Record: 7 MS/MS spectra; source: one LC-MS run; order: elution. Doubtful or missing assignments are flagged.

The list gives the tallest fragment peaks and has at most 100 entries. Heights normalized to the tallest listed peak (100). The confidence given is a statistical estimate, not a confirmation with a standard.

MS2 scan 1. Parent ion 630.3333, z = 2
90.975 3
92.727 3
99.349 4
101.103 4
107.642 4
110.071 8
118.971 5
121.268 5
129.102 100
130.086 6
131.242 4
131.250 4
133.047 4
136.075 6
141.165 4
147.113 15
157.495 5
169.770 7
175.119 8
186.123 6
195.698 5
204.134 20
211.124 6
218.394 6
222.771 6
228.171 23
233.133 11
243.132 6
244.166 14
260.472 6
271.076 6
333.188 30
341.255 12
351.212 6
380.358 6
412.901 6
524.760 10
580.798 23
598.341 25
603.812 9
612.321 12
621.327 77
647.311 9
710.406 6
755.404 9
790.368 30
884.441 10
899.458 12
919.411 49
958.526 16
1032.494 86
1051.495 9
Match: VKIEE[Methyl]QADGTR [0.85]; or something else [0.15]
Share of listed intensity explained: 46%
Peaks accounted for: y1 (175.119), b2 (228.171), int. IE (243.132), y3 (333.188), b3 (341.255), y10 2+ (580.798), precursor-H2O 2+ (621.327), y6 (647.311), y7 (790.368), y8 (919.411), y9 (1032.494)

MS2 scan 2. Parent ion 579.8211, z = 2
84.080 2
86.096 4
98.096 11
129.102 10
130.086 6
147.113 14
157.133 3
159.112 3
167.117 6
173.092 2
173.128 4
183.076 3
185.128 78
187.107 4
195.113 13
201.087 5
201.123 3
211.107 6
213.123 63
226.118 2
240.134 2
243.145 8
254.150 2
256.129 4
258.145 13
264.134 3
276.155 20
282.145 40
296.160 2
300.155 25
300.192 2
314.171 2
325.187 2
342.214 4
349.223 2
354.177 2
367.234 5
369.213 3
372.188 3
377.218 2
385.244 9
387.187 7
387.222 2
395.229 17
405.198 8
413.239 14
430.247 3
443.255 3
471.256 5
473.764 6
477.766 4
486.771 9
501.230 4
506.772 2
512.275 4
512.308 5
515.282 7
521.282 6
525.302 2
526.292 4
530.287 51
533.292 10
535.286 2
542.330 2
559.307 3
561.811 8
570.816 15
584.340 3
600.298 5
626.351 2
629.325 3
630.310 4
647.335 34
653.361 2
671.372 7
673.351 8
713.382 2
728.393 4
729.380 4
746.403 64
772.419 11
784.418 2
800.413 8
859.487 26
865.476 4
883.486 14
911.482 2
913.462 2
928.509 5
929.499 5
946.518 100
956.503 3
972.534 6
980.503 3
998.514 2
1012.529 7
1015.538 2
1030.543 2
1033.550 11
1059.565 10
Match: [Delta:H(2)C(2)]-VSSIVNKEEK [0.80]; or something else [0.20]
Peaks accounted for: imm. K-NH3 (84.080), imm. L/I (86.096), a1 (98.096), y1-H2O (129.102), y1-NH3 (130.086), y1 (147.113), int. SI-CO (173.128), a2 (185.128), b2-H2O (195.113), int. SI (201.123), b2 (213.123), int. NK (243.145), y2-H2O (258.145), y2 (276.155), b3-H2O (282.145), b3 (300.155), int. SIV (300.192), int. VNK (342.214), int. NKE-H2O (354.177), b7-NH3 2+ (369.213), int. NKE (372.188), a4 (385.244), y3-H2O (387.187), int. SSIV (387.222), b4-H2O (395.229), y3 (405.198), b4 (413.239), y7 2+ (430.247), int. VNKE (471.256), y8 2+ (473.764), int. NKEE (501.230), b9 2+ (506.772), b5 (512.308), y4-H2O (515.282), y4 (533.292), precursor-H2O 2+ (570.816), b6 (626.351), y5-H2O (629.325), y5-NH3 (630.310), y5 (647.335), y6-H2O (728.393), y6-NH3 (729.380), y6 (746.403), y7 (859.487), b8-H2O (865.476), b8 (883.486), y8-H2O (928.509), y8-NH3 (929.499), y8 (946.518), b9 (1012.529), y9-H2O (1015.538), y9 (1033.550)

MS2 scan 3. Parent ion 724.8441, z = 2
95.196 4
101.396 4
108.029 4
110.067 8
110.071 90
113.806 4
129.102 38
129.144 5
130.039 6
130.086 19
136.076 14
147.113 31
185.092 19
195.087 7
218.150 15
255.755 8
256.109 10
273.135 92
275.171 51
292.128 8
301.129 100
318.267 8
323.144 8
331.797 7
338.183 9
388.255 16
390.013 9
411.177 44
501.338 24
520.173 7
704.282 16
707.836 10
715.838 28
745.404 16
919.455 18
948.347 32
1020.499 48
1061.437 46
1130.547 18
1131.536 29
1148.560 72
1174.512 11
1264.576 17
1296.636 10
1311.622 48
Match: unknown

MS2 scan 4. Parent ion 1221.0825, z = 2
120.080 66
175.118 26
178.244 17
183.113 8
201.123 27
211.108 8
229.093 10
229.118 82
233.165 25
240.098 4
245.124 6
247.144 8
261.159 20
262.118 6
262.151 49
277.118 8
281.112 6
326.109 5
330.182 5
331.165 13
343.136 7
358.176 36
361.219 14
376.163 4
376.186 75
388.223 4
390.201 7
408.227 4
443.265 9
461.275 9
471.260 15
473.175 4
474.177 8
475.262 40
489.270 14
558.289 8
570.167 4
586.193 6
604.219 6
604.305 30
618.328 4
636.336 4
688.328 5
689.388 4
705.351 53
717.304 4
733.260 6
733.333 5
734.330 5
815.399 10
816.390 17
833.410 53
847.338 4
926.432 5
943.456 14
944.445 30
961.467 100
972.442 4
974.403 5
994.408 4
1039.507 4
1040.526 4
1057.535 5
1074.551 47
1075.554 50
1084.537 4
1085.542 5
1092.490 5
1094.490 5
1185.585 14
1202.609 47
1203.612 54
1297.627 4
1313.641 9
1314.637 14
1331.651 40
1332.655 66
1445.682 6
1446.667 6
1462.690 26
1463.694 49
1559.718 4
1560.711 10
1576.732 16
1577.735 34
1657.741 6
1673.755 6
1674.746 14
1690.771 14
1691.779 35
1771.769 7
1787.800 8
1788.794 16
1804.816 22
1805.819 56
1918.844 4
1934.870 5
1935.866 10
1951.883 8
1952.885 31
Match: EVFLFNNNMEQIQQTENVSR with an M+1 precursor [0.99]
Share of listed intensity explained: 87%
Peaks accounted for: imm. F (120.080), y1 (175.118), a2 (201.123), b2-H2O (211.108), int. NN (229.093), b2 (229.118), int. FL-CO (233.165), y2-NH3 (245.124), int. VF (247.144), int. FL (261.159), int. FN (262.118), y2 (262.151), int. NNN (343.136), b3-H2O (358.176), y3 (361.219), int. FNN (376.163), b3 (376.186), int. FLF (408.227), a4 (461.275), b4-H2O (471.260), int. NNNM (474.177), y4 (475.262), b4 (489.270), y5 (604.305), b5-H2O (618.328), b5 (636.336), y6-NH3 (688.328), y6 (705.351), y7-H2O (815.399), y7-NH3 (816.390), y7 (833.410), y8-H2O (943.456), y8-NH3 (944.445), y8 (961.467), y9 (1074.551), y9 isotope (1075.554), y10-NH3 (1185.585), y10 (1202.609), y10 isotope (1203.612), y11-H2O (1313.641), y11-NH3 (1314.637), y11 (1331.651), y11 isotope (1332.655), y12 (1462.690), y12 isotope (1463.694), y13-NH3 (1559.718), y13-NH3 isotope (1560.711), y13 (1576.732), y13 isotope (1577.735), y14-NH3 (1673.755), y14-NH3 isotope (1674.746), y14 (1690.771), y14 isotope (1691.779), y15-NH3 (1787.800), y15-NH3 isotope (1788.794), y15 (1804.816), y15 isotope (1805.819), y16-NH3 (1934.870), y16-NH3 isotope (1935.866), y16 (1951.883), y16 isotope (1952.885)

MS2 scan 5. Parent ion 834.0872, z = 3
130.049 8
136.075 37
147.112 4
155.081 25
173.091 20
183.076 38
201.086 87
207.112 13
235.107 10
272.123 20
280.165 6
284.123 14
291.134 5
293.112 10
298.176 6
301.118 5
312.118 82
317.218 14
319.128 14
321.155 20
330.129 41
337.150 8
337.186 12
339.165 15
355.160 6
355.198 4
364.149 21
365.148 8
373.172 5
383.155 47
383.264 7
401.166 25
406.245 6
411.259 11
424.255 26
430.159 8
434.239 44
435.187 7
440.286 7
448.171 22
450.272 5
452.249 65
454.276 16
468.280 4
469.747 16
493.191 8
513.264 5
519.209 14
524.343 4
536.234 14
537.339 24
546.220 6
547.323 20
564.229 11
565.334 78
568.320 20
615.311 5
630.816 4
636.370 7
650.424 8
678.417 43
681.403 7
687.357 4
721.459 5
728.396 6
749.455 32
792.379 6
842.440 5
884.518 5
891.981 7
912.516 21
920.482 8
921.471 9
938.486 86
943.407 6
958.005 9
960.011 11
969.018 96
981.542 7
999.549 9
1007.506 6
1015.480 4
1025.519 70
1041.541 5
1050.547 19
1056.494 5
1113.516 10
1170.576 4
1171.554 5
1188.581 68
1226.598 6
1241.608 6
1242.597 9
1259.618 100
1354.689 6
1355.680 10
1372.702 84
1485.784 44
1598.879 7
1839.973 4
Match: no confident match

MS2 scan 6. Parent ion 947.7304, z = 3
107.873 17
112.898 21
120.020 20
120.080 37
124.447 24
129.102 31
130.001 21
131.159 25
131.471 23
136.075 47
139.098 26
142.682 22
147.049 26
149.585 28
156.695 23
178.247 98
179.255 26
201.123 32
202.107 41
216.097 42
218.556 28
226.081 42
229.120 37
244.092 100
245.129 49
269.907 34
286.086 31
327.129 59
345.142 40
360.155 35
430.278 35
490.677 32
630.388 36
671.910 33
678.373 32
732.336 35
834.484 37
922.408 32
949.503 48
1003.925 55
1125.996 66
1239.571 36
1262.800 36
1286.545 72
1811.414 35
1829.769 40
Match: NETMDPFYGTGNDIC[Cysteinyl]DDFKEALAR [0.40]; or something else [0.60]
Peaks accounted for: imm. F (120.080), imm. Y (136.075), int. DI-CO (201.123), a2 (216.097), b2-H2O (226.081), int. DI (229.120), b2 (244.092), int. PF (245.129), b3-H2O (327.129), b3 (345.142), int. DPF (360.155), y4 (430.278), y7 (834.484), y16 2+ (922.408), y8 (949.503), y17 2+ (1003.925), y19 2+ (1125.996), y10 (1286.545)

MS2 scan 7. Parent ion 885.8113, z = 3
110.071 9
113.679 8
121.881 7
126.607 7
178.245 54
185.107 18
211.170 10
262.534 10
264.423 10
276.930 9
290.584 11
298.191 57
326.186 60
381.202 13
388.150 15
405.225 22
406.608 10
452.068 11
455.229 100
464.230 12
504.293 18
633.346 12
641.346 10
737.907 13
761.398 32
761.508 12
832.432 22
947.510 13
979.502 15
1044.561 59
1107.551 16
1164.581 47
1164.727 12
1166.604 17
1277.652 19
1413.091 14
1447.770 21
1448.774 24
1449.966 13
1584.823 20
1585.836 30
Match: [Delta:H(2)C(2)]-IWEIPVHAVHGLLGQFAPSLGMTR [0.85]; or something else [0.15]
Share of listed intensity explained: 66%
Peaks accounted for: imm. H (110.071), a2 (298.191), b2 (326.186), y7 2+ (381.202), int. PVHA (405.225), b3 (455.229), y4 (464.230), int. PVHAV (504.293), b11 2+ (633.346), y7 (761.398), y8 (832.432), y9 (979.502), y20 2+ (1044.561), y10 (1107.551), y11 (1164.581), y14 (1447.770), y14 isotope (1448.774), y15 (1584.823), y15 isotope (1585.836)

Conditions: Biological source: Prevotella intermedia ATCC 25611 = DSM 20706. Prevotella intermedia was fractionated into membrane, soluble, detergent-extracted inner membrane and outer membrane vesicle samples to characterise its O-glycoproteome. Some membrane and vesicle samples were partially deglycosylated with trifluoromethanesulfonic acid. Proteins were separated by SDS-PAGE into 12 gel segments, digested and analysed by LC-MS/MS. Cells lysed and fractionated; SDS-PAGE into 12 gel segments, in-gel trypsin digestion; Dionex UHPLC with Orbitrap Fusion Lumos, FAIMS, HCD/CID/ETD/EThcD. The sample: strain: ATCC 25611. Peptides were produced with trypsin as the protease. Data were collected on Orbitrap Fusion Lumos.